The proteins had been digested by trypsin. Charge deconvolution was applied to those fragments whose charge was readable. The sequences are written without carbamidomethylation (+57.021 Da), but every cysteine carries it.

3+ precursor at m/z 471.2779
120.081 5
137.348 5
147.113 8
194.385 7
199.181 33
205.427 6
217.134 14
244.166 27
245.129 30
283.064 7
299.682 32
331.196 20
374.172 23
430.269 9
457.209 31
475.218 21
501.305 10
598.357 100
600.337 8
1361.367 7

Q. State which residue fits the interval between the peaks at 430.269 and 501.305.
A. Taking the difference yields 71.036, in agreement with alanine (A), residue mass 71.037.

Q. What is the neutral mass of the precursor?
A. 1410.812 Da, found by subtracting 1.00728 from the m/z and multiplying the difference by 3.

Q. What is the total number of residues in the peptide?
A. Its length is 13 residues.

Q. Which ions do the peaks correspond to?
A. {"147.113": "y(1)", "244.166": "y(2)", "331.196": "y(3)", "430.269": "y(4)", "501.305": "y(5)", "598.357": "y(6)", "299.682": "y(6) 2+", "600.337": "b(5)", "199.181": "a(2)", "217.134": "int(PF-CO)", "245.129": "int(PF)", "374.172": "int(PFE)", "475.218": "int(PFET)", "120.081": "immonium F"}

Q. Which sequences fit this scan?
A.
1. LLPFETIPAVSPK	99%

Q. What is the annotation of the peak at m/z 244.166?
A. m/z 244.166 = y(2); the last 2 residues (PK), charge 1+.

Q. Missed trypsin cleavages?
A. No missed sites.